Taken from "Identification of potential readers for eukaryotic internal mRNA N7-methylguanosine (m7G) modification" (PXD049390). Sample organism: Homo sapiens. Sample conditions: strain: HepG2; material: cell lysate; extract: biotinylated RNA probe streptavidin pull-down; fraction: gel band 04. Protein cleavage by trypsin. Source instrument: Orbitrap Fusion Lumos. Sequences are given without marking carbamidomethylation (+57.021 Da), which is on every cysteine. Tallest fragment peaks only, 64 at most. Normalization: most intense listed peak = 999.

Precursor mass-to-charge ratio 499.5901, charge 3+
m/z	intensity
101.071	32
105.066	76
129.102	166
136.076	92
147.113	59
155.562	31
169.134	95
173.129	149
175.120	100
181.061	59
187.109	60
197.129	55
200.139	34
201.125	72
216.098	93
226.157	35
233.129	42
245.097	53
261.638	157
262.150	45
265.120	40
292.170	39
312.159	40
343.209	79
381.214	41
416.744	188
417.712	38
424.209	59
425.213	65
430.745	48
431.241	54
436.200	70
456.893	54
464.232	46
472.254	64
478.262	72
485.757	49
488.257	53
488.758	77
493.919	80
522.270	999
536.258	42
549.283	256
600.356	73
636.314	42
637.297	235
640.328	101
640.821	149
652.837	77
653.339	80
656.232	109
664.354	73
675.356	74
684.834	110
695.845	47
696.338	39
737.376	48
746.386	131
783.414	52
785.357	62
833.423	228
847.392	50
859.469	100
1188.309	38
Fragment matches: 105.066 = b2-NH3²⁺ | 136.076 = immonium Y | 169.134 = int. PV-CO | 175.120 = y1 | 197.129 = int. PV | 226.157 = b2 | 245.097 = int. PM[+15.9949] | 261.638 = y4²⁺ | 262.150 = y2 | 292.170 = int. YK | 312.159 = int. PVD | 381.214 = b6²⁺ | 425.213 = y3 | 430.745 = b7²⁺ | 456.893 = y11³⁺ | 472.254 = y8-H2O²⁺ | 478.262 = prec-CH4SO³⁺ | 488.257 = b8²⁺ | 493.919 = prec-NH3³⁺ | 522.270 = y4 | 536.258 = b4 | 600.356 = b5-CH4SO | 636.314 = y10²⁺ | 637.297 = y5 | 652.837 = y11-CH4SO²⁺ | 653.339 = y11-CH4SO²⁺+i | 664.354 = b5 | 684.834 = y11²⁺ | 833.423 = y7
Peptide matches:
1) KPM[+15.9949]YKPVDPYSR 99%
Modified residues: oxidation on M3
Calculated monoisotopic mass: 1495.7493 Da
Precursor error: -0.6 ppm
Bonds covered: 10 of 11
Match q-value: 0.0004
Observed mass: 1495.748 Da
Stretches of unproven order: M3-Y4